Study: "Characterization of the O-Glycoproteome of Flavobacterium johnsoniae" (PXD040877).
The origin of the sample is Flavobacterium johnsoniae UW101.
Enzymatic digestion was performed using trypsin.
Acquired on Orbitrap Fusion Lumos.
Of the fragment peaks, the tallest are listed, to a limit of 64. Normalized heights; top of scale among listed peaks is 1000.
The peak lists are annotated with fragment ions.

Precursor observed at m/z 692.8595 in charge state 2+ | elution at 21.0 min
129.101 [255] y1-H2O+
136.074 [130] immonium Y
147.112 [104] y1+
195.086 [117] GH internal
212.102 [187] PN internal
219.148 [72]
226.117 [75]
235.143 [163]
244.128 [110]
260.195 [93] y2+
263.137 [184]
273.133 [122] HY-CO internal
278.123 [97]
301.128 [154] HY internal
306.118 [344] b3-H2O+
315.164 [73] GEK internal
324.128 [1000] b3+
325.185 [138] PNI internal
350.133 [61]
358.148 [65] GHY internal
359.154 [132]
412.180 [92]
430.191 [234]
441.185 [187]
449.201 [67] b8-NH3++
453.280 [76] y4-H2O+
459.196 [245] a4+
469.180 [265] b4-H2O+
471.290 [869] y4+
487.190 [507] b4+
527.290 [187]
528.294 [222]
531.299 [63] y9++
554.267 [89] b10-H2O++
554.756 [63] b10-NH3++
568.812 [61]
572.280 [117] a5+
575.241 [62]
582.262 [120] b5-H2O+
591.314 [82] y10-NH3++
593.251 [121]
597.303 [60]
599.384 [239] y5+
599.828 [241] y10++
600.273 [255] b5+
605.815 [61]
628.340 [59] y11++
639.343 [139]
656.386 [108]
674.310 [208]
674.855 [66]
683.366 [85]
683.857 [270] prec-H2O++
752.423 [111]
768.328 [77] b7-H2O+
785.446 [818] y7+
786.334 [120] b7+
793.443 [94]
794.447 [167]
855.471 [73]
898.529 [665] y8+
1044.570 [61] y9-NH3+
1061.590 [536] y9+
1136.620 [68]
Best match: EGHYIGEKPNIK - 99%
Theoretical neutral mass: 1383.7147 Da
Mass error: -7.4 ppm
Explained intensity: 72%
Taxon: Flavobacterium johnsoniae
Neutral mass: 1383.704 Da
Order not fixed by the main ion series: G6-E7, P9-N10